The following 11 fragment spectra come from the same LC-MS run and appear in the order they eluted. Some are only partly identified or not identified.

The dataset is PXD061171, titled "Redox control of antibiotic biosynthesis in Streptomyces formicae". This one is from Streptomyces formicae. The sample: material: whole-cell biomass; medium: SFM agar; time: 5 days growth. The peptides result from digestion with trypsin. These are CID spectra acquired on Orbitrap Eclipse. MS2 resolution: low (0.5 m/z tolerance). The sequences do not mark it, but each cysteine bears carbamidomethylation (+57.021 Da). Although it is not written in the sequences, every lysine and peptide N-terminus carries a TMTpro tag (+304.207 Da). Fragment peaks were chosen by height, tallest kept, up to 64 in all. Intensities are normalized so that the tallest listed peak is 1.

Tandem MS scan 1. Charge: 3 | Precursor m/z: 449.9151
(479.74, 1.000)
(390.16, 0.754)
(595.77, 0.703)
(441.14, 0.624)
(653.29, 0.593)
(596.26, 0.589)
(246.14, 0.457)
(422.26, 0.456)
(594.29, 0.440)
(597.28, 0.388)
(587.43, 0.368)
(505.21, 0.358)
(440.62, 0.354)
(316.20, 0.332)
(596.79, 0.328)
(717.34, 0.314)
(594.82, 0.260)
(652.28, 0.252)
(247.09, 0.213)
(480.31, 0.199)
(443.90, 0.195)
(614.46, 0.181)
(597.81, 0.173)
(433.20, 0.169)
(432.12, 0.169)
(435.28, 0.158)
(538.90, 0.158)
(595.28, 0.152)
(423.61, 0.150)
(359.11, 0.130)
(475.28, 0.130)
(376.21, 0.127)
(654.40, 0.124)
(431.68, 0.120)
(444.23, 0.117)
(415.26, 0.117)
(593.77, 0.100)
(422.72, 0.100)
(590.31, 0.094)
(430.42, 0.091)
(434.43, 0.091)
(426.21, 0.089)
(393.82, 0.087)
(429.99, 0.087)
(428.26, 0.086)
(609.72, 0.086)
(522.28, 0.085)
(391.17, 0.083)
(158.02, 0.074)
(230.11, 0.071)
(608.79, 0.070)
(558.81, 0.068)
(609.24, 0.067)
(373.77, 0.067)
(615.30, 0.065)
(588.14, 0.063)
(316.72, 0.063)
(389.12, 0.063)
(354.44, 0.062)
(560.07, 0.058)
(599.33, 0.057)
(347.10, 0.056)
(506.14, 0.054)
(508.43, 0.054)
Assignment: AVRPDDTGGR
Match confidence: high
Calculated mass: 1346.7227 Da
Precursor mass error: +0.6 ppm
Bond coverage: 7 of 9
Protein match: Heavy metal transporter (KY5_5244c, A0A291QF79)
Protein positions: 193-202
Peak annotations:
158.02: y1-NH3
316.20: b3++
359.11: y7++
376.21: b1
390.16: y4
391.17: y4 M+1
422.26: b5++
443.90: precursor-H2O+++
475.28: b2
479.74: b6++
505.21: y5
506.14: y5 M+1
558.81: b8++
587.43: b9++
614.46: b3-NH3
615.30: b3-NH3 M+1
717.34: y7

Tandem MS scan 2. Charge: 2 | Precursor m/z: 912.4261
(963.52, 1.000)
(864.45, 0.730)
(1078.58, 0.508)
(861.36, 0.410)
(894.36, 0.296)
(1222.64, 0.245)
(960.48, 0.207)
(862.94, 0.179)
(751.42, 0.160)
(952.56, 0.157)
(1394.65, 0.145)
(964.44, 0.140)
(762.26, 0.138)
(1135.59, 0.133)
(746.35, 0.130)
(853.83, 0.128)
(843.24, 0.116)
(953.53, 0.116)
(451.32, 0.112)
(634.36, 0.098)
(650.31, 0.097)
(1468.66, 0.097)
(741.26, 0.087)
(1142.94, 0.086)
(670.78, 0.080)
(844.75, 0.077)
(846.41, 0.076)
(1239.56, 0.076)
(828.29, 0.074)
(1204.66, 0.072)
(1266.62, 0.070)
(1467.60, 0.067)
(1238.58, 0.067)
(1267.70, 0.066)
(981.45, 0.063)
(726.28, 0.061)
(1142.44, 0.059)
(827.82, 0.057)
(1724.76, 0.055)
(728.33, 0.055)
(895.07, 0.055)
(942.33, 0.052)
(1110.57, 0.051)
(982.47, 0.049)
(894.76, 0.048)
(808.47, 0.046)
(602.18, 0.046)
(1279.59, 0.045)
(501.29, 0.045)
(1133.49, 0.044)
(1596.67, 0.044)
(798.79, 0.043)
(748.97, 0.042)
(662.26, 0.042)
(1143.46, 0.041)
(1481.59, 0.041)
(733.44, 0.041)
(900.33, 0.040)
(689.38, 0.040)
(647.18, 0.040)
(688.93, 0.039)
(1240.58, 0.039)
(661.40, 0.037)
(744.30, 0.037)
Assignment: unknown

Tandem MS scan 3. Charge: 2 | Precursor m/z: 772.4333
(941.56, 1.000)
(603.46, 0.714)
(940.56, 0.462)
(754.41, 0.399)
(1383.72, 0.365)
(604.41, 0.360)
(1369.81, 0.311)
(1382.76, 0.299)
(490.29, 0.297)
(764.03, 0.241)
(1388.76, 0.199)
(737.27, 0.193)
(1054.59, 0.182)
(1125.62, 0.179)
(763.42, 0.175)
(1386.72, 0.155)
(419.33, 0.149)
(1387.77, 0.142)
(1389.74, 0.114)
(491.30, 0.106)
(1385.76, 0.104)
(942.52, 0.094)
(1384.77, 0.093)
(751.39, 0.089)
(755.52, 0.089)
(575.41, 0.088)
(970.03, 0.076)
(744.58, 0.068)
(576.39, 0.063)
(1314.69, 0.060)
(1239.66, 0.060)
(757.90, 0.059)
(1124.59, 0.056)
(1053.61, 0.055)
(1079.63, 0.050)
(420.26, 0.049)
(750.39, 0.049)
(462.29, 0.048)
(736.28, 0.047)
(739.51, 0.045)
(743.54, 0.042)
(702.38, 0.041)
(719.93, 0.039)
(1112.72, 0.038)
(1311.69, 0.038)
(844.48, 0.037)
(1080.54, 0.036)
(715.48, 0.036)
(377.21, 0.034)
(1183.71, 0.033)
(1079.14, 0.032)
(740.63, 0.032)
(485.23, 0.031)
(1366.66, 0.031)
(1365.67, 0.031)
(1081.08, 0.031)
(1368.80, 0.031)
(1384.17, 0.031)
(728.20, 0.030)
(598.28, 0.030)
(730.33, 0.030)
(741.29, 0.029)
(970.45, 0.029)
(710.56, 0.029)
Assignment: WLAHELTVDR
Match confidence: very low
Peak annotations:
490.29: y4
491.30: b1
603.46: y5
715.48: y6-NH3
763.42: precursor-H2O++
940.56: y8
941.56: b5
942.52: b5 M+1
1053.61: y9
1054.59: b6
1369.81: b9

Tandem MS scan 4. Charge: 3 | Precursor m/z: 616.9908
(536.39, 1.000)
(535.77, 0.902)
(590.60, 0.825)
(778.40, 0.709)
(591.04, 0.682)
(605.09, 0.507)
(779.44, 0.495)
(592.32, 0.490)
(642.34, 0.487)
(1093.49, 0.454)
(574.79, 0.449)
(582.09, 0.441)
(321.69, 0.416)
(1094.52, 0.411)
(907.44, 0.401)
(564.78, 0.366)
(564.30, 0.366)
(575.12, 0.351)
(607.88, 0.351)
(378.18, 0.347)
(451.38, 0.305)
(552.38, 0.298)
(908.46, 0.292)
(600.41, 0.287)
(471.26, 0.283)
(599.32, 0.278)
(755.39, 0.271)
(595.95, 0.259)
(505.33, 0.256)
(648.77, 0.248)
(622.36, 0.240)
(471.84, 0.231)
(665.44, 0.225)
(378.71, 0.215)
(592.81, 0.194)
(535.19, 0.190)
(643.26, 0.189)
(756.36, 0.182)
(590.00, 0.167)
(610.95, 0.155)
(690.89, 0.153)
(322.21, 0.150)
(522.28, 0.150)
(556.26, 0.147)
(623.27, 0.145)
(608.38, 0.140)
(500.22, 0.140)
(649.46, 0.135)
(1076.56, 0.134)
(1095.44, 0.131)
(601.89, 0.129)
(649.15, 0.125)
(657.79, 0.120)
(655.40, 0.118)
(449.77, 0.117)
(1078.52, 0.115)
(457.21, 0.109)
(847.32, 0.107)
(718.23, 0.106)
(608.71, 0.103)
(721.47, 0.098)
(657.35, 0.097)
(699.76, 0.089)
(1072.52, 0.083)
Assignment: AEHIWEGVSSATTR via the M+1 peak
Match confidence: high
Calculated mass: 1846.9498 Da
Bond coverage: 8 of 13
Peak annotations:
321.69: b3++
378.18: b4++
471.26: b5++
505.33: b2
535.19: y5
535.77: b6++
564.78: b7++
610.95: precursor-H2O+++
622.36: y6
642.34: b3
643.26: b3 M+1
657.35: b9++
721.47: y7
755.39: b4
778.40: y8
907.44: y9
908.46: y9 M+1
1093.49: y10

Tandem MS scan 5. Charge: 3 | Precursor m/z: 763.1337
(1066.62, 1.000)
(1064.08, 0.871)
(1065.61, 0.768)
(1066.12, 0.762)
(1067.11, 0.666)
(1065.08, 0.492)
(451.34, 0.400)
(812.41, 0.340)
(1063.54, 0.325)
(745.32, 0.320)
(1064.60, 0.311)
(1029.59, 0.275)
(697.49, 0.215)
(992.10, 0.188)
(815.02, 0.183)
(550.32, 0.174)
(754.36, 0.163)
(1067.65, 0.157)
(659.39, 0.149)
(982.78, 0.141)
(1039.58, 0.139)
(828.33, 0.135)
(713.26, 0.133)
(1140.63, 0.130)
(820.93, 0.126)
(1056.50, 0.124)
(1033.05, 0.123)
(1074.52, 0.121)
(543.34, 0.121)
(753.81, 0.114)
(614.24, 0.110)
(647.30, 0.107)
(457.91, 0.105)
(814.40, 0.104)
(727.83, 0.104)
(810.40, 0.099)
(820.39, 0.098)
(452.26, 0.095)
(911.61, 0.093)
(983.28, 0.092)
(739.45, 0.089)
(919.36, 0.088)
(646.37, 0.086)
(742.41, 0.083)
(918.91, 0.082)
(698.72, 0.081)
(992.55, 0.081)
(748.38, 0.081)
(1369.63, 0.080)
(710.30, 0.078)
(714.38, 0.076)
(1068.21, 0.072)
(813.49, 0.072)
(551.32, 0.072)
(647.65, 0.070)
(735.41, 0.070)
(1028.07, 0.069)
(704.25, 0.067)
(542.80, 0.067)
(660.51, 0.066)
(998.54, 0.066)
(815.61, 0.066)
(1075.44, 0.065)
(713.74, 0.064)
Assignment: unidentified

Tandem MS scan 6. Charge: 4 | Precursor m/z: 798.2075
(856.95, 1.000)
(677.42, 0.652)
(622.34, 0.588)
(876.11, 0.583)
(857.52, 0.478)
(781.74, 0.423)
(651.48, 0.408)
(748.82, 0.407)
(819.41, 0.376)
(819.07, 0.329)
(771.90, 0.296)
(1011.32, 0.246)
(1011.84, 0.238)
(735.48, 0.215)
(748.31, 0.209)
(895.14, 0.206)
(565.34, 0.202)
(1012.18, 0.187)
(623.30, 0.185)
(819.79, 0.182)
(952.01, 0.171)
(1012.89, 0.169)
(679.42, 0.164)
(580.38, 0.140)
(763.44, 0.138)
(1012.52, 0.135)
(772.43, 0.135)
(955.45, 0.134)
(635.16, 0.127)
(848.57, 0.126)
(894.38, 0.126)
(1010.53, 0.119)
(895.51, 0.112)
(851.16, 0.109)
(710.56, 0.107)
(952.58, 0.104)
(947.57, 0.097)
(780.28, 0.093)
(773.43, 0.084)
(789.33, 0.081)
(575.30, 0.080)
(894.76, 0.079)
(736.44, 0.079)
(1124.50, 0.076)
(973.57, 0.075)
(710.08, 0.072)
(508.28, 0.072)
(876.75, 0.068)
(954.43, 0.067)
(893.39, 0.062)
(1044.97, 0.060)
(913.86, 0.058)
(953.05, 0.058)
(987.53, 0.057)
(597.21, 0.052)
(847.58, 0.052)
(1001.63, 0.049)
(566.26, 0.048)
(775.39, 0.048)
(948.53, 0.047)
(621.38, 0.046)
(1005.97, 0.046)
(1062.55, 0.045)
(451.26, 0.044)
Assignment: no confident match

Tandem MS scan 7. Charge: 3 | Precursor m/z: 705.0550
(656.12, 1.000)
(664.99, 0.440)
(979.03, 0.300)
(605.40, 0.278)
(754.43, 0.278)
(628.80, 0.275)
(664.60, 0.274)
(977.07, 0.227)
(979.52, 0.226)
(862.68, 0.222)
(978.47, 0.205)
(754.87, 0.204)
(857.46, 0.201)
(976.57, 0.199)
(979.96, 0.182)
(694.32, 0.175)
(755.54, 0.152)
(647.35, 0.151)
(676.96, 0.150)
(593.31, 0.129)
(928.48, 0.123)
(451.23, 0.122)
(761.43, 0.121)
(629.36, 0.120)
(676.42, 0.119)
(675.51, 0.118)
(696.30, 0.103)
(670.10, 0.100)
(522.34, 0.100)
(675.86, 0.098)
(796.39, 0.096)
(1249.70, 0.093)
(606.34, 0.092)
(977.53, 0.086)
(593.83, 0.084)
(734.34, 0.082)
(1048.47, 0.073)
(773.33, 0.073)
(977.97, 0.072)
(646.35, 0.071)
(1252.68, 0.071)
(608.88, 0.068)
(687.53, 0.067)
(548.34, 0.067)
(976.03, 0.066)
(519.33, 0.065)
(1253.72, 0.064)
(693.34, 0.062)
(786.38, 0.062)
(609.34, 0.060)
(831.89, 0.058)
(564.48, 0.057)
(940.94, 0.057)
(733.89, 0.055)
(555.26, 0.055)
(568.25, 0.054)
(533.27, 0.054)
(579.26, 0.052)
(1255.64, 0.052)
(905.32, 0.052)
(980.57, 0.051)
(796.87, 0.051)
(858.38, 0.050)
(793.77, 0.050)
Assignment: no peptide assigned

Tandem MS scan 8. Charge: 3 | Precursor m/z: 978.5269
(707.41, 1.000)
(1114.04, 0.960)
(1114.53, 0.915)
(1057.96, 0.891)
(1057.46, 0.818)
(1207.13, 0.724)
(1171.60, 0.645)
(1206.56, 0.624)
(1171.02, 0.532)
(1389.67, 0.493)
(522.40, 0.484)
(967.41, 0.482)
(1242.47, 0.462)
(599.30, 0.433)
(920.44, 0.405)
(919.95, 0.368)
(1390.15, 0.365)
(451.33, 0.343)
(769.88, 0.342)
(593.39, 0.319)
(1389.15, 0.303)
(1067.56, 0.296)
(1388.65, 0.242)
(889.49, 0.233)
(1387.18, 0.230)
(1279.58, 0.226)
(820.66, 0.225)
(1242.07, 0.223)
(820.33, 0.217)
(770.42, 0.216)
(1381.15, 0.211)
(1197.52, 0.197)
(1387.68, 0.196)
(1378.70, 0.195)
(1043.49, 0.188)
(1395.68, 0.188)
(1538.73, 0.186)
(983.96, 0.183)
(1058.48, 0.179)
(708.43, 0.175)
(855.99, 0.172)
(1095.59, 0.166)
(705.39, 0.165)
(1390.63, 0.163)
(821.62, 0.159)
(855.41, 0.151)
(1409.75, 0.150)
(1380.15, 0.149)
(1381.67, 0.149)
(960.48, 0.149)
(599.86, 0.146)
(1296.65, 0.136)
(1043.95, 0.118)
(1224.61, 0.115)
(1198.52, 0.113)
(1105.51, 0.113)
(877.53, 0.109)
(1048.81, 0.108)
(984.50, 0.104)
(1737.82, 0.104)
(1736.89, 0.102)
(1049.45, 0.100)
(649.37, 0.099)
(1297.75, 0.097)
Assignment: unassigned

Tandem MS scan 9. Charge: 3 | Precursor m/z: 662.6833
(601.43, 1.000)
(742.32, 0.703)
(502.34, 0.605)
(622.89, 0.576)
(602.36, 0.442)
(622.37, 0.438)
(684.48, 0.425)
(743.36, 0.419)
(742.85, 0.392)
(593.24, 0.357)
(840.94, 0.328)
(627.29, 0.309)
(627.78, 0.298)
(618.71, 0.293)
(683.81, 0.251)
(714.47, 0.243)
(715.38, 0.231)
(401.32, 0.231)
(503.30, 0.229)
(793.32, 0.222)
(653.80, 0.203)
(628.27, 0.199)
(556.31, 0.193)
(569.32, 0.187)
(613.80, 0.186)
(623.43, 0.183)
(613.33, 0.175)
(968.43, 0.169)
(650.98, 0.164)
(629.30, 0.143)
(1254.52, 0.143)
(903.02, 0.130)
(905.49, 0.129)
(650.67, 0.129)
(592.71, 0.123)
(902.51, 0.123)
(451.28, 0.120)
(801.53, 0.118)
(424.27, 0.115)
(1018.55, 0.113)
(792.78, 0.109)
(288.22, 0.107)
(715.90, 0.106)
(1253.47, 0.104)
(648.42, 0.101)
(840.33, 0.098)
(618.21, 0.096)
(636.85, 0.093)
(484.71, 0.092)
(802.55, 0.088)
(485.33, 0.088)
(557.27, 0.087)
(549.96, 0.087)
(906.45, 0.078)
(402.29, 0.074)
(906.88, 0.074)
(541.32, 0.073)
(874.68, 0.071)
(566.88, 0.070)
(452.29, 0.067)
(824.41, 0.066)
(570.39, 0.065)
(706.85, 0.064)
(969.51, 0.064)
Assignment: unidentified

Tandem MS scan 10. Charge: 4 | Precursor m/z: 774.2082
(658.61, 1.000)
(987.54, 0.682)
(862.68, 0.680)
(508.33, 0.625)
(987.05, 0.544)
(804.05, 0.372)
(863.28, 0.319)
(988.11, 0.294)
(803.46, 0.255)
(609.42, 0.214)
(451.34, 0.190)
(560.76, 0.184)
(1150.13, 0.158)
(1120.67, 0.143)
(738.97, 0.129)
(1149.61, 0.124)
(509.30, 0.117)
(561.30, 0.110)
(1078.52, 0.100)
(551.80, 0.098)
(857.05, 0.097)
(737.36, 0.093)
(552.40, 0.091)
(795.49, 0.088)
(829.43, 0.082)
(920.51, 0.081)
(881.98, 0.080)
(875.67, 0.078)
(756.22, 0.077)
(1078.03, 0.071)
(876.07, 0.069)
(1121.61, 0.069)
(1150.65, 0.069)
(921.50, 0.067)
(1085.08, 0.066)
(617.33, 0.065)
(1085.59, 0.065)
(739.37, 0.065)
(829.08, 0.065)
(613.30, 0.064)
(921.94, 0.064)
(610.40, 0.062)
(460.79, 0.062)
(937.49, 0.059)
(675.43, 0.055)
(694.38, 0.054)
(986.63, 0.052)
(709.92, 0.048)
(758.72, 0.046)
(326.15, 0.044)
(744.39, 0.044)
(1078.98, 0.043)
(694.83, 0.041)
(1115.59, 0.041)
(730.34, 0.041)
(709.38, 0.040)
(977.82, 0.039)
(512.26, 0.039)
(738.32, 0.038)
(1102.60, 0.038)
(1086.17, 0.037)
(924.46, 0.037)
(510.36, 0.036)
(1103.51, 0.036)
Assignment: no confident match

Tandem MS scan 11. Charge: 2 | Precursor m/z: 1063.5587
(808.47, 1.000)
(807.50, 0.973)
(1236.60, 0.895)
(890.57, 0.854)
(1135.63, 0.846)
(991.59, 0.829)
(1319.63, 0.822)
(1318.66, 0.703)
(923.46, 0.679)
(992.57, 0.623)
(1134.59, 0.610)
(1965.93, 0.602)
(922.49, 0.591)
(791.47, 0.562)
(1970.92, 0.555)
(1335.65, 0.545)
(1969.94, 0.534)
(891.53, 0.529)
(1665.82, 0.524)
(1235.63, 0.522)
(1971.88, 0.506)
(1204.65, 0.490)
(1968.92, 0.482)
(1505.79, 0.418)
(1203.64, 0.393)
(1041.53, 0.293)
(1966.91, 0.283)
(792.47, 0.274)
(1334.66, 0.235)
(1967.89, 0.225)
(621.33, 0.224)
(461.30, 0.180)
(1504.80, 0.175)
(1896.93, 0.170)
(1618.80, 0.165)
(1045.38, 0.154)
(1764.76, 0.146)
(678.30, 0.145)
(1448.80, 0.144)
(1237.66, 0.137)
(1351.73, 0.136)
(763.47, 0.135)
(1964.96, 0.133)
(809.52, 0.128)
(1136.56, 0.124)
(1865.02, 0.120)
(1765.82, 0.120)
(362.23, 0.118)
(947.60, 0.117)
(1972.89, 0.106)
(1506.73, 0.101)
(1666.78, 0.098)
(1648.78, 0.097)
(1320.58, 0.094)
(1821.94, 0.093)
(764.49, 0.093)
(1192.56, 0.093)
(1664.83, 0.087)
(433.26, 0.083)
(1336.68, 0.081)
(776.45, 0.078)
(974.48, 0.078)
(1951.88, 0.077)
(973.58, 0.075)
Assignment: no peptide assigned